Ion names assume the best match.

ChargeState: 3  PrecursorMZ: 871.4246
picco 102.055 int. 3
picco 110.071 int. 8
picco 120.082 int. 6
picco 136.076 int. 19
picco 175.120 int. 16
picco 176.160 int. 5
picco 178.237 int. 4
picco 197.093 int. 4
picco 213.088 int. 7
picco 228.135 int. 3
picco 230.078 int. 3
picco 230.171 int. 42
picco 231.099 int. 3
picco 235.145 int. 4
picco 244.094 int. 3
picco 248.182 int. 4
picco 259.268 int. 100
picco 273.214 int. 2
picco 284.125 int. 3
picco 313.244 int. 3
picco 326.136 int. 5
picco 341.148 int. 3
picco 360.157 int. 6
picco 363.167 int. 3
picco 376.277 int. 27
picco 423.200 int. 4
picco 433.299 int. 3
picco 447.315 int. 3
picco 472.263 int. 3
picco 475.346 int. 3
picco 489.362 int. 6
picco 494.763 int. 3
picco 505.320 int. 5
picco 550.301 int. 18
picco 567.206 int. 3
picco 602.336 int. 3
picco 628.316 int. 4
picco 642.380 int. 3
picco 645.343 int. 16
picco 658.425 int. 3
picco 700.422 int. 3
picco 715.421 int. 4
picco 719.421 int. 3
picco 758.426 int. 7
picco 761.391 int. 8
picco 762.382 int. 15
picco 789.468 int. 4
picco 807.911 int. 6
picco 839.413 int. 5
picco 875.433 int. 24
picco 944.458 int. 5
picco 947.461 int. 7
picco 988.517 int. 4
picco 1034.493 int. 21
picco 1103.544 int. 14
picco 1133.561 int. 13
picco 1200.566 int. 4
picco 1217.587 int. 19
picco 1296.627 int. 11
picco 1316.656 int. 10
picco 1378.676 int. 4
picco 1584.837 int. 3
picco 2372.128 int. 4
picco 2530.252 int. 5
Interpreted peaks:
- y1 +R, 175.120
- y4 +FVE, 550.301
- y6 +PD, 762.382
- y8 +AN, 947.461
- y9 +S, 1034.493
- y10 +V, 1133.561
- y11 +Y, 1296.627
- b4, 761.391
- b5 +N, 875.433
- b6 +I, 988.517
- b6(2+), 494.763
- b7 +D, 1103.544
- b8 +N, 1217.587
- b9 +V, 1316.656
- y12-NH3, 1378.676
- b8-NH3, 1200.566
- internal PDF, 360.157
- immonium E, 102.055
- immonium F, 120.082
- immonium Y, 136.076
- intact tag, 230.171
Peptide matches:
- [TMT6plex]-STDK[Succinyl]NIDNVYVSANPDFVER [probable]
Molecular formula: C110[13C]4H175N28[15N]O41; Monoisotopic mass: 2611.2605 Da; Bonds covered: 12 of 19; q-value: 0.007; Source protein: Probable spore germination lipoprotein YhcN (yhcN, P54598); Position in protein: 137-156; Species: Bacillus subtilis; Observed mass: 2611.252 Da

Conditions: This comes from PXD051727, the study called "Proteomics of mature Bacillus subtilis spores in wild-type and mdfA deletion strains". Species of origin: Bacillus subtilis PY79. The proteins had been digested by trypsin. Which instrument? Orbitrap Fusion.